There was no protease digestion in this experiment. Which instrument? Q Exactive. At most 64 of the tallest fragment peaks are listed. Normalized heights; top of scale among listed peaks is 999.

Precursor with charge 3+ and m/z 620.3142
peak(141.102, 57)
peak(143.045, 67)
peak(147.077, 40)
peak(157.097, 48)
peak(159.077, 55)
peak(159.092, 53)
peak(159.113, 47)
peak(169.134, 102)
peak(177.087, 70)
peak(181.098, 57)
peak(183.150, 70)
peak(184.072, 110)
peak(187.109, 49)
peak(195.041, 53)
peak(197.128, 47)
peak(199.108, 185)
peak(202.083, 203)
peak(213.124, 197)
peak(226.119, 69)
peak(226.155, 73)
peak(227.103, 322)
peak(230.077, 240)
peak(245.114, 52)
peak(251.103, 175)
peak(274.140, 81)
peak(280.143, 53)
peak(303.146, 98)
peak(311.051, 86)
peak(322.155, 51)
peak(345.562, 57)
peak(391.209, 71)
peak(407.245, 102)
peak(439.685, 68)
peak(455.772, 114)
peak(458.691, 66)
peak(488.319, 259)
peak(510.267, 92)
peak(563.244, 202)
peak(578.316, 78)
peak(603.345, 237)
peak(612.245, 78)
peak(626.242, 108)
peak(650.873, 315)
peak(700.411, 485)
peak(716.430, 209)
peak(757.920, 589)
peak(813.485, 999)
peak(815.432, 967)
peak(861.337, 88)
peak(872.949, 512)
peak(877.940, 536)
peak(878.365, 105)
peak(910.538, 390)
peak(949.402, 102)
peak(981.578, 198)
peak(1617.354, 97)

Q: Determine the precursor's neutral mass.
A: 1857.921 Da, calculated as (m/z − 1.00728) × 3.

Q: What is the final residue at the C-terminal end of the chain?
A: L/I, leucine or isoleucine.

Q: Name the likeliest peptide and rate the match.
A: NDDDVYRAPPIDRSIL, probability 99%

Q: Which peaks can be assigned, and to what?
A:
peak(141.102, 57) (n/a)
peak(143.045, 67) (n/a)
peak(147.077, 40) (n/a)
peak(157.097, 48) (n/a)
peak(159.077, 55) (n/a)
peak(159.092, 53) (n/a)
peak(159.113, 47) (n/a)
peak(169.134, 102) (n/a)
peak(177.087, 70) (n/a)
peak(181.098, 57) (n/a)
peak(183.150, 70) (n/a)
peak(184.072, 110) (n/a)
peak(187.109, 49) (n/a)
peak(195.041, 53) (n/a)
peak(197.128, 47) (n/a)
peak(199.108, 185) (n/a)
peak(202.083, 203) (a(2))
peak(213.124, 197) (n/a)
peak(226.119, 69) (n/a)
peak(226.155, 73) (n/a)
peak(227.103, 322) (n/a)
peak(230.077, 240) (b(2))
peak(245.114, 52) (n/a)
peak(251.103, 175) (n/a)
peak(274.140, 81) (n/a)
peak(280.143, 53) (n/a)
peak(303.146, 98) (n/a)
peak(311.051, 86) (n/a)
peak(322.155, 51) (n/a)
peak(345.562, 57) (n/a)
peak(391.209, 71) (int. YRA)
peak(407.245, 102) (y(7)^2+)
peak(439.685, 68) (b(7)^2+)
peak(455.772, 114) (y(8)^2+)
peak(458.691, 66) (n/a)
peak(488.319, 259) (y(4))
peak(510.267, 92) (n/a)
peak(563.244, 202) (n/a)
peak(578.316, 78) (n/a)
peak(603.345, 237) (y(5))
peak(612.245, 78) (n/a)
peak(626.242, 108) (n/a)
peak(650.873, 315) (y(11)^2+)
peak(700.411, 485) (y(12)^2+)
peak(716.430, 209) (y(6))
peak(757.920, 589) (y(13)^2+)
peak(813.485, 999) (y(7))
peak(815.432, 967) (y(14)^2+)
peak(861.337, 88) (b(7)-17)
peak(872.949, 512) (y(15)^2+)
peak(877.940, 536) (n/a)
peak(878.365, 105) (b(7))
peak(910.538, 390) (y(8))
peak(949.402, 102) (b(8))
peak(981.578, 198) (y(9))
peak(1617.354, 97) (n/a)

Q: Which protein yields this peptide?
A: Eukaryotic translation initiation factor 4B (Eif4b, Q8BGD9, Mus musculus), residues 58 to 73.

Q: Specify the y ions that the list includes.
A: y4, y5, y6, y7, y8, y9, y11, y12, y13, y14 and y15.